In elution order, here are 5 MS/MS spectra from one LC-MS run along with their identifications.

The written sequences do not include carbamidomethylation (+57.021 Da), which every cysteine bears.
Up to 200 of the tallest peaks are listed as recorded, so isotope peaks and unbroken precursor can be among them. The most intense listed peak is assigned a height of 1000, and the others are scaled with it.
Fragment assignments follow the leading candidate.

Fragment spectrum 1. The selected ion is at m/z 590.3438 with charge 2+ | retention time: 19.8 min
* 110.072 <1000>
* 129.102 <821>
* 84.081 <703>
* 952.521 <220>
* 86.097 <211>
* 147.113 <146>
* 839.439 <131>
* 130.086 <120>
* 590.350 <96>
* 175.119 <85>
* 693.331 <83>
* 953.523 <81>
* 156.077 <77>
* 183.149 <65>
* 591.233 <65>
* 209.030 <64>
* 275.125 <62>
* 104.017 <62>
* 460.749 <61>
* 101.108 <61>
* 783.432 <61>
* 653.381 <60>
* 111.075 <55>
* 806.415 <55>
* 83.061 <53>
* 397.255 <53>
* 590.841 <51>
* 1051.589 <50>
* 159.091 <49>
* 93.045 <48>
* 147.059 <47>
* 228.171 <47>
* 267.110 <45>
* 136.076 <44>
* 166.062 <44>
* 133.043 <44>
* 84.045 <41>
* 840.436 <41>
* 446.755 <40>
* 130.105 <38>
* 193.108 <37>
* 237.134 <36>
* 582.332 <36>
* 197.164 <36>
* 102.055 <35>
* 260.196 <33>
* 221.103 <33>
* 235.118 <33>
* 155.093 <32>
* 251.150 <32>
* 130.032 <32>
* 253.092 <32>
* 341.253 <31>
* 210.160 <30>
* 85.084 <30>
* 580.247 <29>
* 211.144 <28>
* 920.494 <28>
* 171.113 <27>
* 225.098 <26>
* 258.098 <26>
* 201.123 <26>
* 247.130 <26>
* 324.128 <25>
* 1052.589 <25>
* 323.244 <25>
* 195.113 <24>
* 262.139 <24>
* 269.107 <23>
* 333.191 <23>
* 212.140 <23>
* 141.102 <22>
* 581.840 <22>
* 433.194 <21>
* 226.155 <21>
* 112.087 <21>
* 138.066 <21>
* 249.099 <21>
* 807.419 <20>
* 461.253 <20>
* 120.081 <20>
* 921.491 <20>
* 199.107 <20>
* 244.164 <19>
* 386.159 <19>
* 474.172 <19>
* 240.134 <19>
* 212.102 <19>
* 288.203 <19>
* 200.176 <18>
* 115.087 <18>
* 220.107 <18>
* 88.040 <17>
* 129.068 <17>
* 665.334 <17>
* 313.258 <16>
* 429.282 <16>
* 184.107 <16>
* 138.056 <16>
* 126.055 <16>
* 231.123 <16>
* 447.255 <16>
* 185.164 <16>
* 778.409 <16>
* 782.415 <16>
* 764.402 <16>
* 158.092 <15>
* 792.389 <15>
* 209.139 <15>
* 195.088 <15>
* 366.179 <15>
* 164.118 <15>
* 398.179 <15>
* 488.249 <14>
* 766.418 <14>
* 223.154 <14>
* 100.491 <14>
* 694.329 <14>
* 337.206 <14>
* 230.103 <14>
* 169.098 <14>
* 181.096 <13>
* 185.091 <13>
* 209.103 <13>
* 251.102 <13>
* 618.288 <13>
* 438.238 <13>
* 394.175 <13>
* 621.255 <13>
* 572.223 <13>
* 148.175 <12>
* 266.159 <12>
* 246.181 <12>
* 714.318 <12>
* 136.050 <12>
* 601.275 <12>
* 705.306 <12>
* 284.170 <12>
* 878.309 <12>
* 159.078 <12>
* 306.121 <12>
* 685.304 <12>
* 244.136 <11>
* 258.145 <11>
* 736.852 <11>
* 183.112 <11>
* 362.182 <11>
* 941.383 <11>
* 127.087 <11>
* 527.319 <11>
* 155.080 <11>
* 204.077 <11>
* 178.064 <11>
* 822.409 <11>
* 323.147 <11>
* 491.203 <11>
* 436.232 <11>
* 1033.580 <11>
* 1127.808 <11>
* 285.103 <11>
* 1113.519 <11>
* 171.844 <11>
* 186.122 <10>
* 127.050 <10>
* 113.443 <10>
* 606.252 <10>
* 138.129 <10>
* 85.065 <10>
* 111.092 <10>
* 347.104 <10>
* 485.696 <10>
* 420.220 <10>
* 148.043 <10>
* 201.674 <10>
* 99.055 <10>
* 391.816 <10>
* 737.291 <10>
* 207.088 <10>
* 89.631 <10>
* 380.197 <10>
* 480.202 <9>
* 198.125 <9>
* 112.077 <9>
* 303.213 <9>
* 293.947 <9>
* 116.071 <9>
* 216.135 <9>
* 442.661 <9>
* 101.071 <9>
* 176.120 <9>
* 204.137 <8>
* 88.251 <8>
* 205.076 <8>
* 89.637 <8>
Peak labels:
* 147.113 = y1
* 260.196 = y2
* 397.255 = y3
* 582.332 = y5
* 653.381 = y6
* 782.415 = y7
* 839.439 = y8
* 420.220 = y8²⁺
* 952.521 = y9
* 1051.589 = y10
* 228.171 = b2
* 341.253 = b3
* 527.319 = b5
* 783.432 = b8
* 920.494 = b9
* 460.749 = b9²⁺
* 1033.580 = b10
* 129.102 = y1-H2O
* 130.086 = y1-NH3
* 764.402 = y7-H2O
* 822.409 = y8-NH3
* 210.160 = b2-H2O
* 211.144 = b2-NH3
* 323.244 = b3-H2O
* 766.418 = b8-NH3
* 101.108 = a1
* 200.176 = a2
* 313.258 = a3
* 590.350 = prec²⁺
* 171.113 = int LG
* 223.154 = int HI-CO
* 251.150 = int HI
* 323.147 = int GQH
* 436.232 = int GQHI
* 84.045 = immonium E-H2O
* 84.081 = immonium K-NH3
* 86.097 = immonium L/I
* 101.071 = immonium Q
* 102.055 = immonium E
* 110.072 = immonium H
* 85.084 = immonium K-NH3 isotope
* 111.075 = immonium H isotope
* 112.077 = immonium H 2nd isotope
* 130.105 = y1-H2O isotope
* 461.253 = b9²⁺ isotope
* 840.436 = y8 isotope
* 921.491 = b9 isotope
* 953.523 = y9 isotope
* 1052.589 = y10 isotope
Rank 1: KVLGEAGQHIK 0.99
Monoisotopic mass: 1178.6772 Da
Intensity explained: 60%
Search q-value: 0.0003

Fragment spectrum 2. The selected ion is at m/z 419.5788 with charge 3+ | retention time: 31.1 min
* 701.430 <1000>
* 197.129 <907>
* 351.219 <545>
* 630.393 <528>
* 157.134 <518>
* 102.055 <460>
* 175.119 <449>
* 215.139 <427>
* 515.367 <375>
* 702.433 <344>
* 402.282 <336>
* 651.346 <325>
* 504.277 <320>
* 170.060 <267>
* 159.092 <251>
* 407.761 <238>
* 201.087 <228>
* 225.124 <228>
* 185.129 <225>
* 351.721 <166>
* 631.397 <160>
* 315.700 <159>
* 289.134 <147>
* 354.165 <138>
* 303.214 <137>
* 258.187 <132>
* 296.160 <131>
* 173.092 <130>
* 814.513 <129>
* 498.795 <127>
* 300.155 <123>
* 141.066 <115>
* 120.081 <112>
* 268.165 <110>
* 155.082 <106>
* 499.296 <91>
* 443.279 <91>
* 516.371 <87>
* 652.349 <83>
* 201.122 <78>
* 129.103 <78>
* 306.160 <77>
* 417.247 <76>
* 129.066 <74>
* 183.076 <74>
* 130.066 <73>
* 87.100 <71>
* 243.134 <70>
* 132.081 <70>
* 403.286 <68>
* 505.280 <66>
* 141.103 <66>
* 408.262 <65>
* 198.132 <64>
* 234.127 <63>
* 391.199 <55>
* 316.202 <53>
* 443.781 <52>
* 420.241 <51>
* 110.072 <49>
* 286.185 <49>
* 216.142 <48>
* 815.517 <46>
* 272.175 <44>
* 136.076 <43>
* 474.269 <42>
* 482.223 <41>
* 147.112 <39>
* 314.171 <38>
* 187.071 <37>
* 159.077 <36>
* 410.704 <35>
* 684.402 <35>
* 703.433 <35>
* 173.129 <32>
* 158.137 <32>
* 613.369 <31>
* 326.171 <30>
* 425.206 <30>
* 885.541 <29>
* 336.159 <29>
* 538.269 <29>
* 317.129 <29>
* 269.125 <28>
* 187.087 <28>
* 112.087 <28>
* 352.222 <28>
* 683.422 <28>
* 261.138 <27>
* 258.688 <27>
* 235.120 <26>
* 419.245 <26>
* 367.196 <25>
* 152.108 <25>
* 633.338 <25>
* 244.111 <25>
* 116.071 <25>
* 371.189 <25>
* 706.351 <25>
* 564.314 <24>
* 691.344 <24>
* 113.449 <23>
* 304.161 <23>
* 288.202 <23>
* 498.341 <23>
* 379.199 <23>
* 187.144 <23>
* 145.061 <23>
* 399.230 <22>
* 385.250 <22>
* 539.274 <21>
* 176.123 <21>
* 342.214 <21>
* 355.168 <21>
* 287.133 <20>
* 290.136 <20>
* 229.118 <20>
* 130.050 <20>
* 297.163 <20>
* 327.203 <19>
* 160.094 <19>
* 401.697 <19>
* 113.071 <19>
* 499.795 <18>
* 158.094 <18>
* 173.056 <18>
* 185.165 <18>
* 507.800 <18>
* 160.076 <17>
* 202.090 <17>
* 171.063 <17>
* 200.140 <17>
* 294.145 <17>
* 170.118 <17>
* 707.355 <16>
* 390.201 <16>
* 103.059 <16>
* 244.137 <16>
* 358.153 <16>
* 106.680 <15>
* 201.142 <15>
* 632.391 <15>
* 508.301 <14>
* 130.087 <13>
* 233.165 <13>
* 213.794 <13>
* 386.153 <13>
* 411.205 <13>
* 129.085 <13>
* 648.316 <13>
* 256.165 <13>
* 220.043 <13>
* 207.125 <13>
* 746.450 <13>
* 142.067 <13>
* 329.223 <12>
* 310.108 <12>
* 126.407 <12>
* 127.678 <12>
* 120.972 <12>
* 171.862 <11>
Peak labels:
* 175.119 = y1
* 303.214 = y2
* 402.282 = y3
* 515.367 = y4
* 258.187 = y4²⁺
* 630.393 = y5
* 315.700 = y5²⁺
* 701.430 = y6
* 351.219 = y6²⁺
* 814.513 = y7
* 407.761 = y7²⁺
* 443.279 = y8²⁺
* 507.800 = y9²⁺
* 243.134 = b2
* 158.094 = y1-NH3
* 286.185 = y2-NH3
* 498.341 = y4-NH3
* 613.369 = y5-NH3
* 683.422 = y6-H2O
* 684.402 = y6-NH3
* 342.214 = y6-H2O²⁺
* 498.795 = y9-H2O²⁺
* 225.124 = b2-H2O
* 354.165 = b3-H2O
* 425.206 = b4-H2O
* 102.055 = a1
* 215.139 = a2
* 157.134 = int AI-CO
* 159.077 = int AD-CO
* 173.092 = int EA-CO
* 183.076 = int EA-H2O
* 185.129 = int AI
* 187.071 = int AD
* 201.087 = int EA
* 201.122 = int DI-CO
* 229.118 = int DI
* 256.165 = int AIA
* 296.160 = int LEA-H2O
* 300.155 = int IAD
* 314.171 = int LEA
* 371.189 = int AIAD
* 112.087 = immonium R-NH3
* 103.059 = a1 isotope
* 158.137 = int AI-CO isotope
* 176.123 = y1 isotope
* 202.090 = int EA isotope
* 216.142 = a2 isotope
* 244.137 = b2 isotope
* 258.688 = y4²⁺ isotope
* 297.163 = int LEA-H2O isotope
* 316.202 = y5²⁺ isotope
* 351.721 = y6²⁺ isotope
* 352.222 = y6²⁺ 2nd isotope
* 355.168 = b3-H2O isotope
* 403.286 = y3 isotope
* 408.262 = y7²⁺ isotope
* 443.781 = y8²⁺ isotope
* 499.296 = y9-H2O²⁺ isotope
* 499.795 = y9-H2O²⁺ 2nd isotope
* 508.301 = y9²⁺ isotope
* 516.371 = y4 isotope
* 631.397 = y5 isotope
* 702.433 = y6 isotope
* 703.433 = y6 2nd isotope
* 815.517 = y7 isotope
Rank 1: ELEAIADIVKR 0.99
Monoisotopic mass: 1255.7136 Da
Intensity explained: 63%
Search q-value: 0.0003

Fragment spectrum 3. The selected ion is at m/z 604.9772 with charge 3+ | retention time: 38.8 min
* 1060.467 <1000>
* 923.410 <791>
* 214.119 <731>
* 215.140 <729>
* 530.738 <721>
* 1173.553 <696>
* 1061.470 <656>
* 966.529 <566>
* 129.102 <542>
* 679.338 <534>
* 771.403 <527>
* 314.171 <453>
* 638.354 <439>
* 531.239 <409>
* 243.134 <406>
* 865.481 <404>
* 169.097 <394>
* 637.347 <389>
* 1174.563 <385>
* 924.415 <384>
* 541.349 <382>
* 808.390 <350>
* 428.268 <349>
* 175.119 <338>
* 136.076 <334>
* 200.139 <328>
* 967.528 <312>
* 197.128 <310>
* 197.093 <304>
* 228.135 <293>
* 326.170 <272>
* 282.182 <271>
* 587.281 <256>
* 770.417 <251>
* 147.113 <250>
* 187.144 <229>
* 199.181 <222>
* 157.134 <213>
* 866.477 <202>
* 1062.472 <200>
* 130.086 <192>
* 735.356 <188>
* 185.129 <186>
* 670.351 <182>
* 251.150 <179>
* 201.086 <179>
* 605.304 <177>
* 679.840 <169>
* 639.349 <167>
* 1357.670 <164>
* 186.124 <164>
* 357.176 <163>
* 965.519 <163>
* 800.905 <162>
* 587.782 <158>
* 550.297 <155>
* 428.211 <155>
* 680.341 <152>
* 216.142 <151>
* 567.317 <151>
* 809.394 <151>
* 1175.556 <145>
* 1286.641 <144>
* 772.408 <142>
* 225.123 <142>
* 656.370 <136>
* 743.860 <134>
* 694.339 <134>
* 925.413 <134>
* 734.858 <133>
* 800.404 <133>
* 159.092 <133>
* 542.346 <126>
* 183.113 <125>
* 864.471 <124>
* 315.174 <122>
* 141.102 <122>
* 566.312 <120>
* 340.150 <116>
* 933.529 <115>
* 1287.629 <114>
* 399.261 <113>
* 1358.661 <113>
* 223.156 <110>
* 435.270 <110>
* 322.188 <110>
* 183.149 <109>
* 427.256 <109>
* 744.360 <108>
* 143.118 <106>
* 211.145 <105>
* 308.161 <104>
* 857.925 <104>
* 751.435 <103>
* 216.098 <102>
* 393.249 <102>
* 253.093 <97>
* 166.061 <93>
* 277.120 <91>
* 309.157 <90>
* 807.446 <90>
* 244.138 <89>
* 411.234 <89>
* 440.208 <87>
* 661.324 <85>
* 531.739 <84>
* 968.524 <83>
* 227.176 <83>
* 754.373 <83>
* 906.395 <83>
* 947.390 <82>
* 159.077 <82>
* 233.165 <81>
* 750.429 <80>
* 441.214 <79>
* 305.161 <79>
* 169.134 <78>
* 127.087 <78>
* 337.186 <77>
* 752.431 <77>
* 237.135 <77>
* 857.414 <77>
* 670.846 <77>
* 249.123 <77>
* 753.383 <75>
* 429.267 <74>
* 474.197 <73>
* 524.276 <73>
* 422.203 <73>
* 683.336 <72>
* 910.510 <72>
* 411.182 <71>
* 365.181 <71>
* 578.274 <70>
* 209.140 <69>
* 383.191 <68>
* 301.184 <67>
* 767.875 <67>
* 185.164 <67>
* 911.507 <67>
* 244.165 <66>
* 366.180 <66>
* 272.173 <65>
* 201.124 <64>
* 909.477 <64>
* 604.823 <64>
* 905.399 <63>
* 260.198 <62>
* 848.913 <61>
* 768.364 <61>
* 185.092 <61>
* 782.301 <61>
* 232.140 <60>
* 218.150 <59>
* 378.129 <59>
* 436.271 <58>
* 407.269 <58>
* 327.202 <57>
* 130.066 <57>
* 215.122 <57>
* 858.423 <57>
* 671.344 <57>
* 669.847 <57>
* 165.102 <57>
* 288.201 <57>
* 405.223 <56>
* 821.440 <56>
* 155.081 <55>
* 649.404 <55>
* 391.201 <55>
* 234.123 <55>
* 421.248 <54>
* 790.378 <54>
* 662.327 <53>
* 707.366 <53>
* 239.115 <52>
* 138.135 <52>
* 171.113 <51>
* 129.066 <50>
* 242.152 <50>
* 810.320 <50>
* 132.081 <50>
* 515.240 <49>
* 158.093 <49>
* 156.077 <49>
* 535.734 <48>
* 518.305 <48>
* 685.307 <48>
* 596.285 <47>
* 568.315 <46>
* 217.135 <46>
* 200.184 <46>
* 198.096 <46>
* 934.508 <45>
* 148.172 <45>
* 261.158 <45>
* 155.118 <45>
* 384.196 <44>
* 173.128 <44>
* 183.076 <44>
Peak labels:
* 550.297 = y4
* 679.338 = y5
* 808.390 = y6
* 923.410 = y7
* 1060.467 = y8
* 530.738 = y8²⁺
* 1173.553 = y9
* 587.281 = y9²⁺
* 1286.641 = y10
* 1357.670 = y11
* 743.860 = y12²⁺
* 800.404 = y13²⁺
* 214.119 = b2
* 327.202 = b3
* 767.875 = b13²⁺
* 261.158 = y2-H2O
* 661.324 = y5-H2O
* 790.378 = y6-H2O
* 905.399 = y7-H2O
* 578.274 = y9-H2O²⁺
* 734.858 = y12-H2O²⁺
* 735.356 = y12-NH3²⁺
* 848.913 = y14-NH3²⁺
* 197.093 = b2-NH3
* 186.124 = a2
* 314.171 = int LEA
* 357.176 = int NLE
* 366.180 = int LHD
* 427.256 = int LEAI
* 428.211 = int NLEA
* 435.270 = int AILH
* 198.096 = b2-NH3 isotope
* 215.122 = b2 isotope
* 315.174 = int LEA isotope
* 436.271 = int AILH isotope
* 531.239 = y8²⁺ isotope
* 531.739 = y8²⁺ 2nd isotope
* 587.782 = y9²⁺ isotope
* 662.327 = y5-H2O isotope
* 680.341 = y5 isotope
* 744.360 = y12²⁺ isotope
* 800.905 = y13²⁺ isotope
* 809.394 = y6 isotope
* 924.415 = y7 isotope
* 925.413 = y7 2nd isotope
* 1061.470 = y8 isotope
* 1062.472 = y8 2nd isotope
* 1174.563 = y9 isotope
Rank 1: VNLEAILHDEERDFI 0.99
Monoisotopic mass: 1811.9054 Da
Intensity explained: 37%
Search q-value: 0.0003

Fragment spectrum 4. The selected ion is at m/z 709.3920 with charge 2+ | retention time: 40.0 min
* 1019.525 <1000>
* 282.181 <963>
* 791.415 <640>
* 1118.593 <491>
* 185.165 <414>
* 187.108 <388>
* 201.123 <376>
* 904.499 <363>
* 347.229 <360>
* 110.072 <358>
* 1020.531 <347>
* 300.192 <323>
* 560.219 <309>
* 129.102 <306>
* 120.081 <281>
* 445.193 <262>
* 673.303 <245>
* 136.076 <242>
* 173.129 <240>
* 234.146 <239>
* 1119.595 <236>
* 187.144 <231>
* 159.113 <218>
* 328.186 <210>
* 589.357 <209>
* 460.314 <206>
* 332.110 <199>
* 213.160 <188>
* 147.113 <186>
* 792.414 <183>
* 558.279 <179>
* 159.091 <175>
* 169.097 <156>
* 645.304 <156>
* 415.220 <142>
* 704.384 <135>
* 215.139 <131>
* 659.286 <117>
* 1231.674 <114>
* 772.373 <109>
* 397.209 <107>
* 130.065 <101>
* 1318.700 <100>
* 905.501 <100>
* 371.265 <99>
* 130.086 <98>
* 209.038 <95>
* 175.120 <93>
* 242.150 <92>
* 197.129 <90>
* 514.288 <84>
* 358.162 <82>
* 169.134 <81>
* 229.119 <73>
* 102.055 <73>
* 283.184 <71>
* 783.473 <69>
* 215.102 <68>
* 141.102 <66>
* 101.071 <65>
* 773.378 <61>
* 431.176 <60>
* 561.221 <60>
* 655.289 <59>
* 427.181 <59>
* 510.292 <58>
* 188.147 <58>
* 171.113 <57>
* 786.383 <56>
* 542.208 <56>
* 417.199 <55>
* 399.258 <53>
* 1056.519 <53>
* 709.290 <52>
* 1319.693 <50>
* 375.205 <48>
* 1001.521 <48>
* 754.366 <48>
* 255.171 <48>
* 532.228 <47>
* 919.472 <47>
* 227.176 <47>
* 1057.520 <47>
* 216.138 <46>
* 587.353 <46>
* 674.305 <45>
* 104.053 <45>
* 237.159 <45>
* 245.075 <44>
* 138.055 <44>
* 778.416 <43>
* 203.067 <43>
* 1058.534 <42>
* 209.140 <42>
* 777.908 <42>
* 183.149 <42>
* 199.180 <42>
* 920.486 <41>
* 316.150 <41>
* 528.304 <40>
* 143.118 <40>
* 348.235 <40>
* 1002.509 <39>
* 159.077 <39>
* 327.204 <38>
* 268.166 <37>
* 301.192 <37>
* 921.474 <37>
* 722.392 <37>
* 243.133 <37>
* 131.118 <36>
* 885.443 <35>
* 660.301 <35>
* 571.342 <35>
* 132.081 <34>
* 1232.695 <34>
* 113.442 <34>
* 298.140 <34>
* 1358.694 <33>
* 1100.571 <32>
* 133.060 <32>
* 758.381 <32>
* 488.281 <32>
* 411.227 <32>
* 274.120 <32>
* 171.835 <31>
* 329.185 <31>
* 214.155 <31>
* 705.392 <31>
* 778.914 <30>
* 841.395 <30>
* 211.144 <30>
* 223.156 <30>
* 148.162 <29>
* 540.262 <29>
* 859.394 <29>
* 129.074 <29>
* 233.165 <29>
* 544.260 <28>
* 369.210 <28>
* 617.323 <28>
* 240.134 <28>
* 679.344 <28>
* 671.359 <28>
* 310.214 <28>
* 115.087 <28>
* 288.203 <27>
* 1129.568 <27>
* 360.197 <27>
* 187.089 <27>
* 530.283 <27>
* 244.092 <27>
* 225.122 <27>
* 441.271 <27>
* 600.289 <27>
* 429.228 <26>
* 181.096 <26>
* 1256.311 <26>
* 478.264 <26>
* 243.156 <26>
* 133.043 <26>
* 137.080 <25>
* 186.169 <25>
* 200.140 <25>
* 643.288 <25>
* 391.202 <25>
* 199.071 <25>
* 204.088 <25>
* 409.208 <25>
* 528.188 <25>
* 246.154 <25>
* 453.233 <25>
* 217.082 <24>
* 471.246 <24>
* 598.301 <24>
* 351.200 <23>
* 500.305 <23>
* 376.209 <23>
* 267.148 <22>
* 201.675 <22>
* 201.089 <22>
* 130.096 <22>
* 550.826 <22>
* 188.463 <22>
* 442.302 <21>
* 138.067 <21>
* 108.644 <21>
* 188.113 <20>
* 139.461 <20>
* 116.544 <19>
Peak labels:
* 147.113 = y1
* 234.146 = y2
* 347.229 = y3
* 460.314 = y4
* 589.357 = y5
* 704.384 = y6
* 791.415 = y7
* 904.499 = y8
* 1019.525 = y9
* 1118.593 = y10
* 1231.674 = y11
* 1318.700 = y12
* 187.108 = b2
* 300.192 = b3
* 399.258 = b4
* 514.288 = b5
* 129.102 = y1-H2O
* 130.086 = y1-NH3
* 442.302 = y4-H2O
* 571.342 = y5-H2O
* 1001.521 = y9-H2O
* 169.097 = b2-H2O
* 282.181 = b3-H2O
* 159.113 = a2
* 371.265 = a4
* 173.129 = int SL-CO
* 185.165 = int LV-CO
* 199.180 = int IL-CO
* 201.123 = int SL
* 203.067 = int SD
* 213.160 = int LV
* 215.102 = int VD
* 215.139 = int EI-CO
* 217.082 = int DE-CO
* 225.122 = int EI-H2O
* 227.176 = int IL
* 229.119 = int DI
* 243.133 = int EI
* 245.075 = int DE
* 298.140 = int DIS-H2O
* 316.150 = int DIS
* 328.186 = int LVD
* 332.110 = int SDE
* 358.162 = int DEI
* 415.220 = int SLVD
* 431.176 = int DISD
* 441.271 = int LVDI
* 445.193 = int ISDE
* 471.246 = int DEIL
* 102.055 = immonium E
* 186.169 = int LV-CO isotope
* 188.113 = b2 isotope
* 283.184 = b3-H2O isotope
* 348.235 = y3 isotope
* 705.392 = y6 isotope
* 792.414 = y7 isotope
* 905.501 = y8 isotope
* 1020.531 = y9 isotope
* 1119.595 = y10 isotope
* 1319.693 = y12 isotope
Rank 1: VSLVDISDEILSK 0.99
Monoisotopic mass: 1416.7712 Da
Intensity explained: 61%
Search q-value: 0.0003

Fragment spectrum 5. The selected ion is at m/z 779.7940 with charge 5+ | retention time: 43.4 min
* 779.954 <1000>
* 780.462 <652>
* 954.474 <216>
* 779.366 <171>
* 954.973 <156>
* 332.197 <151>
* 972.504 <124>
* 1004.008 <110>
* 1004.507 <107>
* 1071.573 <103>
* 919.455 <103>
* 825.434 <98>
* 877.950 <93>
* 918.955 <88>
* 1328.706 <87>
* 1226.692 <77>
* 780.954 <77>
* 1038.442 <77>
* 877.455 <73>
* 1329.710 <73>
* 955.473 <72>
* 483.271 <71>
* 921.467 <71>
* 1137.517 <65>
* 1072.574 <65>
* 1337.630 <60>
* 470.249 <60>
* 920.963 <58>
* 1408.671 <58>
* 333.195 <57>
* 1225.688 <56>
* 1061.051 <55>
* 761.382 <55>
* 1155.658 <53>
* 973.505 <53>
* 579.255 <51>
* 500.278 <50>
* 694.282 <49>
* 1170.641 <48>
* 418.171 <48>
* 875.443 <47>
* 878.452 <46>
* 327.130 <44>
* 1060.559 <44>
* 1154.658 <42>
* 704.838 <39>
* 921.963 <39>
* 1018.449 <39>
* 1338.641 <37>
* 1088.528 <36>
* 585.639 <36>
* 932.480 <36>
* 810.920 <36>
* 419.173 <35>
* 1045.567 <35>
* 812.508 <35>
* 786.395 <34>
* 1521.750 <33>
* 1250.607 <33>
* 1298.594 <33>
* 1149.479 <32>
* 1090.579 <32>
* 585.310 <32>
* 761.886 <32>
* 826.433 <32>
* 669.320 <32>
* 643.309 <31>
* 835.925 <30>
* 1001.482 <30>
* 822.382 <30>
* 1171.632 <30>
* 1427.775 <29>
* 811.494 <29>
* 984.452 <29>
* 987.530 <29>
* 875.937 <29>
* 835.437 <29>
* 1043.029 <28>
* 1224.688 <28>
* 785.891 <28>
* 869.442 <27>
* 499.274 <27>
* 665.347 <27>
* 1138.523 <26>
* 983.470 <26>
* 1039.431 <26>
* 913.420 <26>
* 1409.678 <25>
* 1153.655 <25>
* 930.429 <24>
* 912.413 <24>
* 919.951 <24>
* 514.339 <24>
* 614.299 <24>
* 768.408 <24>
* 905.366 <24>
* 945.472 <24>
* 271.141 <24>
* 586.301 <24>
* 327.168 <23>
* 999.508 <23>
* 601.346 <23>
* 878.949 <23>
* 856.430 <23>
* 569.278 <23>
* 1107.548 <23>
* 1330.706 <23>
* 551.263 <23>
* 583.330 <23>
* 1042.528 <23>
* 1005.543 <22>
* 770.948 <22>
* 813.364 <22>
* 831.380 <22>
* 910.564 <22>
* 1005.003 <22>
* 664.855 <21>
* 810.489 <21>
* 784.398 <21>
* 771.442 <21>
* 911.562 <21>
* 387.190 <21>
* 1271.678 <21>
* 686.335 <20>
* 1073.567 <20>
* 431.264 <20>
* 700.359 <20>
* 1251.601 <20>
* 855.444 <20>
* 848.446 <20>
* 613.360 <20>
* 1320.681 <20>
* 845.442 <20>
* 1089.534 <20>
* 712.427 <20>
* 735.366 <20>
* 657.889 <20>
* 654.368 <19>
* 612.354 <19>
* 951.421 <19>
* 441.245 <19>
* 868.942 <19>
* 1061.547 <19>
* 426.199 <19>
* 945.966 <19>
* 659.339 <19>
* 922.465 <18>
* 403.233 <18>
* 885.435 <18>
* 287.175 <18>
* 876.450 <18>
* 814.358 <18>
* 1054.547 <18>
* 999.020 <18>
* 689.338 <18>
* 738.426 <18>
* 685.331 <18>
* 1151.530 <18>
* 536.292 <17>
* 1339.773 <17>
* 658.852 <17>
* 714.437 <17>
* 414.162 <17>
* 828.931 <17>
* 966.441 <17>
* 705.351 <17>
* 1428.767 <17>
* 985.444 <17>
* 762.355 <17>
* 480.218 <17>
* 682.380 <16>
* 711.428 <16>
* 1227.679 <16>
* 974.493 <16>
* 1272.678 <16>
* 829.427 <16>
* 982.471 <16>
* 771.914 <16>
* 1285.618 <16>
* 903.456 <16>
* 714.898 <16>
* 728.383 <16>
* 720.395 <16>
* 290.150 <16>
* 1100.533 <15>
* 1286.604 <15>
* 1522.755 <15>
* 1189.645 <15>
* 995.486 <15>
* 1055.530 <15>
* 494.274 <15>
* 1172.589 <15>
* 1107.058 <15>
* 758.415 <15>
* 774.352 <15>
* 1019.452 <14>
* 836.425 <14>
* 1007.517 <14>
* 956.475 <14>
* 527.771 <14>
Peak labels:
* 333.195 = y3
* 470.249 = y4
* 583.330 = y5
* 654.368 = y6
* 768.408 = y7
* 825.434 = y8
* 972.504 = y9
* 1071.573 = y10
* 536.292 = y10²⁺
* 1170.641 = y11
* 1271.678 = y12
* 1328.706 = y13
* 664.855 = y13²⁺
* 1427.775 = y14
* 771.914 = y15²⁺
* 828.931 = y16²⁺
* 877.455 = y17²⁺
* 585.310 = y17³⁺
* 920.963 = y18²⁺
* 999.020 = y20²⁺
* 1042.528 = y21²⁺
* 1107.058 = y22²⁺
* 932.480 = y28³⁺
* 643.309 = b6
* 774.352 = b7
* 831.380 = b8
* 930.429 = b9
* 1001.482 = b10
* 1100.533 = b11
* 954.474 = y9-H2O
* 1054.547 = y10-NH3
* 527.771 = y10-NH3²⁺
* 868.942 = y17-NH3²⁺
* 813.364 = b8-H2O
* 912.413 = b9-H2O
* 913.420 = b9-NH3
* 983.470 = b10-H2O
* 984.452 = b10-NH3
* 974.493 = prec⁴⁺
* 271.141 = int AQA
* 327.130 = int PND
* 327.168 = int PTQ
* 403.233 = int VVFG
* 414.162 = int SPND
* 426.199 = int PNDV
* 614.299 = int PTQMGV
* 585.639 = y17³⁺ isotope
* 826.433 = y8 isotope
* 829.427 = y16²⁺ isotope
* 869.442 = y17-NH3²⁺ isotope
* 877.950 = y17²⁺ isotope
* 878.452 = y17²⁺ 2nd isotope
* 878.949 = y17²⁺ 3rd isotope
* 921.467 = y18²⁺ isotope
* 921.963 = y18²⁺ 2nd isotope
* 922.465 = y18²⁺ 3rd isotope
* 955.473 = y9-H2O isotope
* 956.475 = y9-H2O 2nd isotope
* 973.505 = y9 isotope
* 1043.029 = y21²⁺ isotope
* 1072.574 = y10 isotope
* 1272.678 = y12 isotope
* 1329.710 = y13 isotope
* 1330.706 = y13 2nd isotope
* 1428.767 = y14 isotope
Rank 1: NTTPTQMGVAVAQAALQESGVSPNDVGTVVFGNAIHSAR 0.99
Monoisotopic mass: 3893.9330 Da
Intensity explained: 29%
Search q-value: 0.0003

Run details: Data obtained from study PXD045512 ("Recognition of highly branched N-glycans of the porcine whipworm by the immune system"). The analysed material came from Trichuris suis. The study characterises N-glycans of the porcine whipworm Trichuris suis and tests their recognition by lectins, C-reactive protein and infected pig sera using a natural glycan microarray. The deposited LC-MS/MS run is a proteomic identification of a selected SDS-PAGE gel band from worm material. Protease used: trypsin. The instrument in this experiment was Q Exactive.